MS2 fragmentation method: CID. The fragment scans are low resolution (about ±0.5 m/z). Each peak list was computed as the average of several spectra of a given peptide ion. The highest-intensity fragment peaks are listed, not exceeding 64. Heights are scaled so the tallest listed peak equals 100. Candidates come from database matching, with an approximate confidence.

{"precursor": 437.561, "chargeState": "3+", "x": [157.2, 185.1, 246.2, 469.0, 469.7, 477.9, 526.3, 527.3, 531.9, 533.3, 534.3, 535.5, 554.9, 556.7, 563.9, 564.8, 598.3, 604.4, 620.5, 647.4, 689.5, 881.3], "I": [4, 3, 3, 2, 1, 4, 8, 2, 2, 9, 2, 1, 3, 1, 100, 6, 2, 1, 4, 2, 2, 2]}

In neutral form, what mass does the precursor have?
1309.661 Da, which is the difference m/z − 1.00728 multiplied by 3.

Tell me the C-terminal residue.
K (lysine).

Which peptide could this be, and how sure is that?
ALGDQHSLQDVK
Probability correct: 99%
Alternatives: n/a

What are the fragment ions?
[(157.2, "a2"), (185.1, "b2"), (246.2, "y2"), (469.0, "y8-H2O 2+"), (477.9, "y8 2+"), (526.3, "y9-H2O 2+"), (533.3, "b10 2+"), (554.9, "y10-H2O 2+"), (563.9, "y10 2+"), (620.5, "y11 2+"), (689.5, "y6")]

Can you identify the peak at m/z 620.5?
The peak at m/z 620.5 is assigned to y11 2+, which represents the last 11 residues (LGDQHSLQDVK), charge 2+.

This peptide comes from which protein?
Xylulose kinase (xylB, P09099), residues 58 to 69.

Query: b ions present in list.
b2 and b10.